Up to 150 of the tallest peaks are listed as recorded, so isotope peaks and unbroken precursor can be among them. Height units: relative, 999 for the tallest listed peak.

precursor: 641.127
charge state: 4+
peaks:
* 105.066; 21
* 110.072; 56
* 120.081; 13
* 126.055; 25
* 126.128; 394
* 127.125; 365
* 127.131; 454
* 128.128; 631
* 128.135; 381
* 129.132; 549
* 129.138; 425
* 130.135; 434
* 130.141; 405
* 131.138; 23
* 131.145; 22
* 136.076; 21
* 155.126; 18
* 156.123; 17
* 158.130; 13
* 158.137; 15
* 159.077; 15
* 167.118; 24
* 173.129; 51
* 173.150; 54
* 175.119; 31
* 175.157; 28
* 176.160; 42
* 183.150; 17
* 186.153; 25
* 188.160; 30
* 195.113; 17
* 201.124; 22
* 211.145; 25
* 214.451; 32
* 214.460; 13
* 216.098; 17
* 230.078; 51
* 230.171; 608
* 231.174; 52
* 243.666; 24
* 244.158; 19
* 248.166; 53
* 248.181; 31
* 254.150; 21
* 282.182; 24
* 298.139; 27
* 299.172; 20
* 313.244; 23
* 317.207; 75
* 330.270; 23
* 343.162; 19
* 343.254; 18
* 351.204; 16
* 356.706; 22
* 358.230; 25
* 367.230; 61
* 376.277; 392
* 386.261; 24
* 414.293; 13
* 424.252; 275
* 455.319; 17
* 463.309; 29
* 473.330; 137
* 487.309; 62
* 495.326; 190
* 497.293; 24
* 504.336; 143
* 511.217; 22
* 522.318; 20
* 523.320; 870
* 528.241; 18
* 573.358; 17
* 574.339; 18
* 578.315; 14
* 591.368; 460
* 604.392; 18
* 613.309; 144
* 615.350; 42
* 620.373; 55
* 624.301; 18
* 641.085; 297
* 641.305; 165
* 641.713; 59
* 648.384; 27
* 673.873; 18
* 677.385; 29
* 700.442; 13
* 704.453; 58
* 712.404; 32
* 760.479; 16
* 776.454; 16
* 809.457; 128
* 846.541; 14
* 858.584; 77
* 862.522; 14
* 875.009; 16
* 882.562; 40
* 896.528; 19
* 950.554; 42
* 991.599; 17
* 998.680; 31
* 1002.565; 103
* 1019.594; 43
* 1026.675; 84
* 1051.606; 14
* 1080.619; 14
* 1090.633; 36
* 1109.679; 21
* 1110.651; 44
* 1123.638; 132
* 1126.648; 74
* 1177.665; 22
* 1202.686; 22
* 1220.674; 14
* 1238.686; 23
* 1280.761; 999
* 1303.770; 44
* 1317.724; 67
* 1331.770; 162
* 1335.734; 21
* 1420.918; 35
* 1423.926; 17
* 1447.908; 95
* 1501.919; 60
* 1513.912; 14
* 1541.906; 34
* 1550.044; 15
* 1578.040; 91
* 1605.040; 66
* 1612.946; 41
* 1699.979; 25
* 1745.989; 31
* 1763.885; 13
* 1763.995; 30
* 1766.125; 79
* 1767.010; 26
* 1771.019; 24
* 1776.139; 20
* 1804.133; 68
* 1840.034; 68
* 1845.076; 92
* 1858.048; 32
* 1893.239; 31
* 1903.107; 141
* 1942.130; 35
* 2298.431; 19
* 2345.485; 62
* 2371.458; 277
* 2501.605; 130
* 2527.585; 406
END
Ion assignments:
110.072: immonium H
126.128: reporter ion
127.125: reporter ion
127.131: reporter ion
128.128: reporter ion
128.135: reporter ion
129.132: reporter ion
129.138: reporter ion
130.135: reporter ion
130.141: reporter ion
131.138: reporter ion
131.145: reporter ion
230.171: tag ion
231.174: tag ion iso1
244.158: y(2)-NH3²⁺
254.150: internal GVP
282.182: internal PLA
351.204: internal GVPP
367.230: b(1)
376.277: y(1)
424.252: b(2)
487.309: y(2)-NH3
495.326: a(3)
504.336: y(2)
523.320: b(3)
573.358: y(3)-H2O
574.339: y(3)-NH3
591.368: y(3)
615.350: internal PC[Carbamidomethyl]K[TMT6plex]
620.373: b(4)
704.453: y(4)
712.404: internal PPC[Carbamidomethyl]K[TMT6plex]
809.457: internal PPPC[Carbamidomethyl]K[TMT6plex]
862.522: y(6)
896.528: internal PC[Carbamidomethyl]K[TMT6plex]PLA
1303.770: a(8)
1331.770: b(8)
1513.912: a(10)
1541.906: b(10)
1612.946: b(11)
1699.979: b(12)
1771.019: b(13)
1840.034: b(14)-H2O
1845.076: y(13)
1858.048: b(14)
1942.130: y(14)
What it could be:
* [TMT6plex]-HGVPPPC[Carbamidomethyl]K[TMT6plex]PLASASISQK[TMT6plex], confident, 99%
Modified residues: a TMT 6/10/11-plex tag on the N-terminus, carbamidomethylation on C7, a TMT 6/10/11-plex tag on K8 and a TMT 6/10/11-plex tag on K18
Calculated monoisotopic mass: 2560.4768 Da
Explained intensity: 59%
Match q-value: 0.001
Protein match: Tyrosine-protein phosphatase non-receptor type 23 (PTPN23, Q9H3S7)
Residues: 1460-1477
Species: Homo sapiens
Observed mass: 2560.479 Da
Order not shown by the fragments: P6-K8, P9-L10

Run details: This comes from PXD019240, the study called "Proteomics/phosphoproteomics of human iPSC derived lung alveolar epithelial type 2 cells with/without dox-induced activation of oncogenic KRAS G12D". The analysed material came from Homo sapiens. Sample conditions: strain: iPSC line with NKX2-1 GFP and SFTPC tdTomato reporters; material: iPSC-derived alveolar epithelial type 2 cells; genotype: doxycycline-inducible KRAS G12D in AAVS1; extract: whole proteome; tmt mix: doxycycline vs vehicle. Protease for the digest: trypsin. Analysis was carried out on Q Exactive HF-X. Multiply charged fragments may be listed at their singly charged m/z, since the data were charge-deconvoluted.